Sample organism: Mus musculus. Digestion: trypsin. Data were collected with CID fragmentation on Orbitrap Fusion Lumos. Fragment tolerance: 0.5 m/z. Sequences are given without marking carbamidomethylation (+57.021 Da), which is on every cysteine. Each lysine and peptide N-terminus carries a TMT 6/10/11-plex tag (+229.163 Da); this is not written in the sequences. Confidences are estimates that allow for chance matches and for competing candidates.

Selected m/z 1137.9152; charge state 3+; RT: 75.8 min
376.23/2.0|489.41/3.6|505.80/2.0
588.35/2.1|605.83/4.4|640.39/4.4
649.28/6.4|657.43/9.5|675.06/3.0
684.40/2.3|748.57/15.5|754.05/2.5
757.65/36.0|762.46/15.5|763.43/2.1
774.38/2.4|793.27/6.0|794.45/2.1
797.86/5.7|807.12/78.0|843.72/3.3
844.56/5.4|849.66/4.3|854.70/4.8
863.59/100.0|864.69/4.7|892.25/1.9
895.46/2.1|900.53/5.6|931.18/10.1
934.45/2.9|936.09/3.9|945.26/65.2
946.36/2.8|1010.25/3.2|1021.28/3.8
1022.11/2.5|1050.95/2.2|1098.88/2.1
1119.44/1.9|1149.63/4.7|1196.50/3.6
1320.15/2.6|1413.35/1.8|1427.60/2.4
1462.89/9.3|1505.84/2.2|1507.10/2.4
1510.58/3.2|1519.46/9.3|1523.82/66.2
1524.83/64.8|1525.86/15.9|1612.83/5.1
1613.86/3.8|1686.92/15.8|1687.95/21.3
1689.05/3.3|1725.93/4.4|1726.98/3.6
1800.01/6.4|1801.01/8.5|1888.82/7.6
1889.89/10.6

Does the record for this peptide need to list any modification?
No, nothing to report.

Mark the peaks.
y1 +K	376.23
y2 +L	489.41
y3 +V	588.35
y5 +CW	934.45
y7 +QS	1149.63
y10 +PNY	1523.82
y10 2+	762.46
y11 +Y	1686.92
y12 +L	1800.01
y12 2+	900.53
b5	657.43
b7 +HT	895.46
b10 2+ +DEA	605.83
b11 2+ +S	649.28
b13 2+ +SE	757.65
b14 +V	1612.83
b14 2+	807.12
b15 +L	1725.93
b15 2+	863.59
b16 2+ +Y	945.26
y10-H2O	1505.84
b13-H2O 2+	748.57
b16-H2O 2+	936.09
y10 isotope	1524.83
b14 isotope	1613.86
b15 isotope	1726.98
y12 isotope	1801.01

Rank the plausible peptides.
GSAVIHTDEASSEVLYPNYQSCWVLK - confident

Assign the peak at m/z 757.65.
The ion b13 2+ gives the peak at m/z 757.65; it corresponds to the first 13 residues (GSAVIHTDEASSE), charge 2+.

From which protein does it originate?
Lysophosphatidic acid phosphatase type 6 (Acp6, Q8BP40), residues 179 to 204.

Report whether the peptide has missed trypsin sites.
No.

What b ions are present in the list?
b5, b7, b10, b11, b13, b14, b15 and b16.